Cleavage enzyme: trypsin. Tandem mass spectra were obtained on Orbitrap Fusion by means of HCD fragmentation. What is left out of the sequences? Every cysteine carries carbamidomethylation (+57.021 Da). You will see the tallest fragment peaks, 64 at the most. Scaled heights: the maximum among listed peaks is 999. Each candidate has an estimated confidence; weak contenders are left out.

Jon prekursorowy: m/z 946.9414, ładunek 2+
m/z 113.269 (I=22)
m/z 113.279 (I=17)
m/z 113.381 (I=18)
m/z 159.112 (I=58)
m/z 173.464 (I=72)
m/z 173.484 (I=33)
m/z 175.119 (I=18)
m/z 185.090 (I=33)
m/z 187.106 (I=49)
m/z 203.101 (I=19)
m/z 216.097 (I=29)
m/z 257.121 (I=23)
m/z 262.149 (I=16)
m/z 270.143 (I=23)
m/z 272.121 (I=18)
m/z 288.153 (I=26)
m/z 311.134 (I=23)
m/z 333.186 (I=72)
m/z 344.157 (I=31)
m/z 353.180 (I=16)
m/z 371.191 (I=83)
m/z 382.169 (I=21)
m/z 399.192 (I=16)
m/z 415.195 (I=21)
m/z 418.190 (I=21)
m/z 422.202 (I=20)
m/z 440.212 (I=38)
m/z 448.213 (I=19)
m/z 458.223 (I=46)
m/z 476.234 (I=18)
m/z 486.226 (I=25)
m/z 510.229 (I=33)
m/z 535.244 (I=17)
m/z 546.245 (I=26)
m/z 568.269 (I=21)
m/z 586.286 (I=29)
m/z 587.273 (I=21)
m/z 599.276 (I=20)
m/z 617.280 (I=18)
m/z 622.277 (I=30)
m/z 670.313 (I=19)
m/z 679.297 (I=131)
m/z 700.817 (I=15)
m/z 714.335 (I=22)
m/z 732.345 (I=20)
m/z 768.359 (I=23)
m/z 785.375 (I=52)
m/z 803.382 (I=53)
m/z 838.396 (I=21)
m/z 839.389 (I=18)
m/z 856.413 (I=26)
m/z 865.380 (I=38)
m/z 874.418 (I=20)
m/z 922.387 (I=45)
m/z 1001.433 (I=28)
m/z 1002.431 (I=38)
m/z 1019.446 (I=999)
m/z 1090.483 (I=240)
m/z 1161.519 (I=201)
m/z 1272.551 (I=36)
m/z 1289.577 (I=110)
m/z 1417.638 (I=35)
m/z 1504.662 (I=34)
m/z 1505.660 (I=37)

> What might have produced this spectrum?
1. SVTTSQQAAPGWGSSDASR (almost certain)

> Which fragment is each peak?
175.119: y1 | 262.149: y2 | 333.186: y3 | 448.213: y4 | 535.244: y5 | 622.277: y6 | 679.297: y7 | 865.380: y8 | 922.387: y9 | 1019.446: y10 | 510.229: y10++ | 1090.483: y11 | 1161.519: y12 | 1289.577: y13 | 1417.638: y14 | 1504.662: y15 | 187.106: b2 | 288.153: b3 | 476.234: b5 | 732.345: b7 | 803.382: b8 | 874.418: b9 | 1001.433: y10-H2O | 1002.431: y10-NH3 | 1272.551: y13-NH3 | 700.817: y14-NH3++ | 270.143: b3-H2O | 371.191: b4-H2O | 458.223: b5-H2O | 586.286: b6-H2O | 714.335: b7-H2O | 785.375: b8-H2O | 856.413: b9-H2O | 159.112: a2 | 185.090: internal TT-H2O | 203.101: internal TT | 216.097: internal SQ | 257.121: internal QQ | 344.157: internal SQQ | 418.190: internal TTSQ | 1505.660: y15 M+1

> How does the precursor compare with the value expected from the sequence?
The m/z should be 946.9403 in theory, so the error is +1.2 ppm.

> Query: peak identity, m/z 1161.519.
That's y12 at m/z 1161.519, in other words the last 12 residues (AAPGWGSSDASR), charge 1+.

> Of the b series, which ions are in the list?
b2, b3, b5, b7, b8 and b9.